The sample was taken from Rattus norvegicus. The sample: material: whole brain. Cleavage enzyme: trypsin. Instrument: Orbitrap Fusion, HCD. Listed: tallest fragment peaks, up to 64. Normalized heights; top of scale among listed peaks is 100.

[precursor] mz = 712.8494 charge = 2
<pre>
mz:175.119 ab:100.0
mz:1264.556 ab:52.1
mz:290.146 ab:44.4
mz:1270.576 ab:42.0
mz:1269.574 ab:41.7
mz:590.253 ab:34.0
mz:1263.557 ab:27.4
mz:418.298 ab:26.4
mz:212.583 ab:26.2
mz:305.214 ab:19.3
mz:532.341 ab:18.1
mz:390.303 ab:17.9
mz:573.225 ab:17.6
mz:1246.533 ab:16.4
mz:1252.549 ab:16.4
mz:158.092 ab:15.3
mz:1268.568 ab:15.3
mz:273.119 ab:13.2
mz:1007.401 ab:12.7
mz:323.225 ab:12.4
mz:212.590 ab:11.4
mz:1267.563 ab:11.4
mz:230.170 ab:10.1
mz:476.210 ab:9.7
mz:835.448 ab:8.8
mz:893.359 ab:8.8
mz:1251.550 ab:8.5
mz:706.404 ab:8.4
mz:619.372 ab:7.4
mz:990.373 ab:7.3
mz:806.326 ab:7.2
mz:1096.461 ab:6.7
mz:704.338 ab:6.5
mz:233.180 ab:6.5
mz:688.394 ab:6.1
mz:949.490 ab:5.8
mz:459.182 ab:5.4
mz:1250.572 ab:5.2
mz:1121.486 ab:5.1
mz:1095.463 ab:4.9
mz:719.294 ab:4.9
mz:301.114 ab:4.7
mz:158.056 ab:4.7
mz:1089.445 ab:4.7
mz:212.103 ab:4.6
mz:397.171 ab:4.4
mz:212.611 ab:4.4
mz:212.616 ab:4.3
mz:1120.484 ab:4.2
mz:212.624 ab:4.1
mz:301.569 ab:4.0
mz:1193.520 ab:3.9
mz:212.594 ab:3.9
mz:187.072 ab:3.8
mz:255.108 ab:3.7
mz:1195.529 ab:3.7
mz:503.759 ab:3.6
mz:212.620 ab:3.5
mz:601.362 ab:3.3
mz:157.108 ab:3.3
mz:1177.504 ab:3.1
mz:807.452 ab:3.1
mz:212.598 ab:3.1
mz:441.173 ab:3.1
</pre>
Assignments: y1+ 175.119; y2+ 290.146; y4+ 476.210; y5+ 590.253; y6+ 719.294; y7+ 806.326; y8+ 893.359; y9+ 1007.401; b1+ 418.298; b2+ 532.341; b3+ 619.372; b4+ 706.404; b5+ 835.448; b6+ 949.490; b9+ 1250.572; y1-H2O+ 157.108; y1-NH3+ 158.092; y2-NH3+ 273.119; y4-NH3+ 459.182; y5-NH3+ 573.225; y9-NH3+ 990.373; b3-H2O+ 601.362; b4-H2O+ 688.394; a1+ 390.303; a5+ 807.452; precursor-NH3++ 704.338; internal GE 187.072; internal ENG 301.114; intact tag 305.214
Proposed peptides:
1. [+304.2071]-LNSSENGEDR - confident, 99%
Error: -1.5 ppm
Cleavages seen: 8 of 9
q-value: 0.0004